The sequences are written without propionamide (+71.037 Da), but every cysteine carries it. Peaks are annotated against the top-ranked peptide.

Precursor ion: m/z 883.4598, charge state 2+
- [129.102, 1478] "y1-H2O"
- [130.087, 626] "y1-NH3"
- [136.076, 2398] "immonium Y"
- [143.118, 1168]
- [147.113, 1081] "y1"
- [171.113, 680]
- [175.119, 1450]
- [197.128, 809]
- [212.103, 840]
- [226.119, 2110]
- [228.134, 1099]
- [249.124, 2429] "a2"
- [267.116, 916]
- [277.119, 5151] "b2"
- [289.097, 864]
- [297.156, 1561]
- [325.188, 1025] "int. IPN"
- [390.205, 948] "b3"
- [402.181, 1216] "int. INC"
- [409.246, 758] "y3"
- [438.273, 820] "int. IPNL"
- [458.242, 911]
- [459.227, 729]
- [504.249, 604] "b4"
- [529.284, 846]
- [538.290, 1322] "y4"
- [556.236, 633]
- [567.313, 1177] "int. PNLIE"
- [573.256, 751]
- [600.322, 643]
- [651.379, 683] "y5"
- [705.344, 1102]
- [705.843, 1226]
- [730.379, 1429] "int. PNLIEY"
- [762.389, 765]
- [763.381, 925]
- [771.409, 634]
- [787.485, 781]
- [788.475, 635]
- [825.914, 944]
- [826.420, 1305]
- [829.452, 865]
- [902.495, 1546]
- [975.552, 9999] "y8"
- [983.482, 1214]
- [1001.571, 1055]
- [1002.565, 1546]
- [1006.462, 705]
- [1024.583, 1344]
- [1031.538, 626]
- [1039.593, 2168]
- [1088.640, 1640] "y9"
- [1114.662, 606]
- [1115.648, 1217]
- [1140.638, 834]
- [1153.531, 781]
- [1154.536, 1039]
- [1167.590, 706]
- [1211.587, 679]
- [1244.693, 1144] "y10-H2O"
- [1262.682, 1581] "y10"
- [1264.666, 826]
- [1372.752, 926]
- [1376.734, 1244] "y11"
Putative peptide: FEINCIPNLIEYVK
Probability correct: 0.99
Alternatives: none
Molecular formula: C82H128N18O23S | Explained intensity: 47% | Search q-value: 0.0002 | Measured neutral mass: 1764.905 Da | Order taken from the database: F1-E2, P7-L9, Y12-V13

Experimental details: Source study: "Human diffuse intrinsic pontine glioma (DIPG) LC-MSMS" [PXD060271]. Sample origin: Homo sapiens. Cleaved with trypsin. Instrument: Q Exactive HF (fragmentation by HCD).